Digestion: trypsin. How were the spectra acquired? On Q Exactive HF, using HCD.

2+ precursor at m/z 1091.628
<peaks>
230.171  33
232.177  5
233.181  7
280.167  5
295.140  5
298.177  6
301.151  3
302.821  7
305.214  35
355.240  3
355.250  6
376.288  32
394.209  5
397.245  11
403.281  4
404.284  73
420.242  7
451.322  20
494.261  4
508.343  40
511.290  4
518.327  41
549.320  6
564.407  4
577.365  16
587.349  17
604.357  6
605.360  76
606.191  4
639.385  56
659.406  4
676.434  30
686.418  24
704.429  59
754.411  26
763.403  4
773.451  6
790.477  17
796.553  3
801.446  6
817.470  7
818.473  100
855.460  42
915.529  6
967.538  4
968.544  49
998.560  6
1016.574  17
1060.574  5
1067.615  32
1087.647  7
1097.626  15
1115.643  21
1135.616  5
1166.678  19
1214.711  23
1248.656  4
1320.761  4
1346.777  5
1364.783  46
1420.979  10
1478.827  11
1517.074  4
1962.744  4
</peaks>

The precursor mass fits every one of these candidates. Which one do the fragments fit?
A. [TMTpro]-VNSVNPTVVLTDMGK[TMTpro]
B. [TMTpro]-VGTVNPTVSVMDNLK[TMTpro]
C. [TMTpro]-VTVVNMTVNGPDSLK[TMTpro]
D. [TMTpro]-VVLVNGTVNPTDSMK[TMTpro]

(A)
b and y ions that find a matching peak: 19 for A, 3 for B, 3 for C and 2 for D.

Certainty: very high, 99%
Annotation: y1 (451.322), y2 (508.343), y3 (639.385), y4 (754.411), y5 (855.460), y6 (968.544), y7 (1067.615), y8 (1166.678), y10 (1364.783), y11 (1478.827), b1 (404.284), b2 (518.327), b3 (605.360), b4 (704.429), b5 (818.473), b6 (915.529), b7 (1016.574), b8 (1115.643), b9 (1214.711), y10-H2O (1346.777), b3-H2O (587.349), b4-H2O (686.418), b5-NH3 (801.446), b7-H2O (998.560), b8-H2O (1097.626), a1 (376.288), a3 (577.365), a4 (676.434), a5 (790.477), a8 (1087.647), int(PTV-H2O) (280.167), int(PTV) (298.177), int(NSV) (301.151), int(PTVV) (397.245), whole tag (305.214)